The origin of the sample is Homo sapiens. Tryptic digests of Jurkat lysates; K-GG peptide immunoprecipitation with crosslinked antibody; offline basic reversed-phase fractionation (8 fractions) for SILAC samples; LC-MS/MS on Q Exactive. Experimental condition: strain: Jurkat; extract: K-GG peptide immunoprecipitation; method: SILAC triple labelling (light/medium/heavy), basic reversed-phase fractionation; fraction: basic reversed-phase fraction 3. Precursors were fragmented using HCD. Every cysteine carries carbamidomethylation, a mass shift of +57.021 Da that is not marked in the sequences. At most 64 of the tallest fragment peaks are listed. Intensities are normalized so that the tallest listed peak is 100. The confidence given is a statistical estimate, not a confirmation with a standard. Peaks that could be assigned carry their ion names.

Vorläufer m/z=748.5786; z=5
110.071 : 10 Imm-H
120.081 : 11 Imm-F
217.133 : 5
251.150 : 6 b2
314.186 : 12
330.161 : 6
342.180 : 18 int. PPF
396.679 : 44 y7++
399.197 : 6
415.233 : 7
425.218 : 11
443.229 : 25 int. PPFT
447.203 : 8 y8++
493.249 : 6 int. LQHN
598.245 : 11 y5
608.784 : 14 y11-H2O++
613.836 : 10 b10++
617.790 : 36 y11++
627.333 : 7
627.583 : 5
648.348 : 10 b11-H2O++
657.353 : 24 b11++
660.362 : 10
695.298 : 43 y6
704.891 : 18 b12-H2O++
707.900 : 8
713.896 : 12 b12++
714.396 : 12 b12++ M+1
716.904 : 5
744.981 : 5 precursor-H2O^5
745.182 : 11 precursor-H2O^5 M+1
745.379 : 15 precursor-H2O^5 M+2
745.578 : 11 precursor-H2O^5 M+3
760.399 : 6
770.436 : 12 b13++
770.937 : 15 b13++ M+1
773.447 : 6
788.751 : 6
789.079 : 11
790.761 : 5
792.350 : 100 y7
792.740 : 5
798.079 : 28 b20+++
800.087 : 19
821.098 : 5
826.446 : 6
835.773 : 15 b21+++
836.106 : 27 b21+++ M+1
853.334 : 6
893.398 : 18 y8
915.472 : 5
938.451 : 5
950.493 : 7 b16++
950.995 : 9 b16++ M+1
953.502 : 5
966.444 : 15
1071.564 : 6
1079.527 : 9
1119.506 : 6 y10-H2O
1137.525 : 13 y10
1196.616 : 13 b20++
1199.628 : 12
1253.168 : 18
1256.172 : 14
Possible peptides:
  HILRPYLAFDSILCEALQHNLPPFTPPPHTED, 0.90
Elemental formula: C172H256N44O48S
Protein: Nuclear cap-binding protein subunit 1 (NCBP1, Q09161)
Order not shown by the fragments: H1-I2, L3-D10, C14-A16, L17-N20, P23-F24, P28-D32